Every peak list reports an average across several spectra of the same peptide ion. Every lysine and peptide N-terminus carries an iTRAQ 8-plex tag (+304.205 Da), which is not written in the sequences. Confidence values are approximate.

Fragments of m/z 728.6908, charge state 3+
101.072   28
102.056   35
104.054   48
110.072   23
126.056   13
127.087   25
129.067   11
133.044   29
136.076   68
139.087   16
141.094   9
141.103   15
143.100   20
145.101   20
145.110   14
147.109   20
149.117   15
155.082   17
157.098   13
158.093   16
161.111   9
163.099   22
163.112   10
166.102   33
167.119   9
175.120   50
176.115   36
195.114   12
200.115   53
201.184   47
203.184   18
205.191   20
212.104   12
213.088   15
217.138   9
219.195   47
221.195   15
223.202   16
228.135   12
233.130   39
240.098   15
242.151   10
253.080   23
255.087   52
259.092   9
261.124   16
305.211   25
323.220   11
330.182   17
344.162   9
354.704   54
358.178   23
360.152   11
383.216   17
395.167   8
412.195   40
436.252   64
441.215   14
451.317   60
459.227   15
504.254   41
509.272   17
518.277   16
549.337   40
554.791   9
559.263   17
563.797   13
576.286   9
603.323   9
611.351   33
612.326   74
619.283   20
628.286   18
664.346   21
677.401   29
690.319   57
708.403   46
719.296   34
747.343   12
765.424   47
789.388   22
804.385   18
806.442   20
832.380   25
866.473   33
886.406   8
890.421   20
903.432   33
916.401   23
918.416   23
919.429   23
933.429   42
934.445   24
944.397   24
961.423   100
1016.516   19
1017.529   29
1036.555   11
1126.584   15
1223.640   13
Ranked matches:
1. MIQEQ[Deamidated]TMLN[Deamidated]VADNSGAR - very high
Theoretical neutral mass: 2183.0505 Da
Bonds covered: 9 of 16
Protein: Large ribosomal subunit protein uL14 (rplN, P0ADY3)
Order not fixed by the main ion series: Q5-N9, N13-A16
Interpreted peaks: 175.120 [y1], 504.254 [y5], 619.283 [y6], 690.319 [y7], 789.388 [y8], 436.252 [b1], 549.337 [b2], 677.401 [b3], 806.442 [b4], 158.093 [y1-NH3], 886.406 [y9-H2O], 101.072 [immonium Q], 102.056 [immonium E], 104.054 [immonium M], 305.211 [intact tag]

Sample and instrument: In terms of species, the sample is from Escherichia coli. Fragmentation method: HCD.